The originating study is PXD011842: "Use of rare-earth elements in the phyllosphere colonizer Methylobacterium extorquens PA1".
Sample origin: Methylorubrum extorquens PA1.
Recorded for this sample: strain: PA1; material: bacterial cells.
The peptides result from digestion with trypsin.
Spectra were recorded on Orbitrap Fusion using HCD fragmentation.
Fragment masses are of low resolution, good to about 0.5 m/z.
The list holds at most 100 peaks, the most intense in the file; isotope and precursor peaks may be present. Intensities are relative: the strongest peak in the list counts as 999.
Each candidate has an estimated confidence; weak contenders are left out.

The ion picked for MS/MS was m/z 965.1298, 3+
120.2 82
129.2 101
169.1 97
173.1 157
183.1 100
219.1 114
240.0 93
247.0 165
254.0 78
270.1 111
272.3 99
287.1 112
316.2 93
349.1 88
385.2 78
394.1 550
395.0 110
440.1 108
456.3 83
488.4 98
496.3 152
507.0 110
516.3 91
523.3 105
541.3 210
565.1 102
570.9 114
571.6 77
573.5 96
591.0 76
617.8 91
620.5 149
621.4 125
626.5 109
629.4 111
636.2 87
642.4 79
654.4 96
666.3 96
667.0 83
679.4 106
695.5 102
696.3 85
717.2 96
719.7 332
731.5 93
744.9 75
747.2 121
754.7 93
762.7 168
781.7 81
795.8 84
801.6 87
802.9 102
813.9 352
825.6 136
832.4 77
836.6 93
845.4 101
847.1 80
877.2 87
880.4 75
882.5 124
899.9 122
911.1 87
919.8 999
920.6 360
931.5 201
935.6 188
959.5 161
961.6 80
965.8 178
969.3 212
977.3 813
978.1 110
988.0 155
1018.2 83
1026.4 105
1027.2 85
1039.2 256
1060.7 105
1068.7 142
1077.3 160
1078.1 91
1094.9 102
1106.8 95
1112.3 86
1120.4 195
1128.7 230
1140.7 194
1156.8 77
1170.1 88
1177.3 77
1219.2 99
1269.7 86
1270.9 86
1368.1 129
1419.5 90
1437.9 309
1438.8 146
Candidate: DMFFLSTVDPDGMPTVSYKGGPTGFVK
Confidence: 0.99
Elemental formula: C132H197N29O40S2
Explained intensity: 37%
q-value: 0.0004
Stretches of unproven order: D1-M2, T7-V8, P10-D11, G12-M13, P14-V16, S17-K19, G20-K27
What each peak is: 120.2 -> imm F; 129.2 -> y1-H2O; 219.1 -> a2; 247.0 -> b2; 394.1 -> b3; 395.0 -> b3 M+1; 523.3 -> b4-H2O; 541.3 -> b4; 654.4 -> b5; 719.7 -> y14++; 762.7 -> y8; 813.9 -> y16++; 919.8 -> y18++; 959.5 -> precursor-H2O+++; 977.3 -> y19++; 1077.3 -> y21++; 1140.7 -> y11; 1177.3 -> y23++; 1437.9 -> y14; 1438.8 -> y14 M+1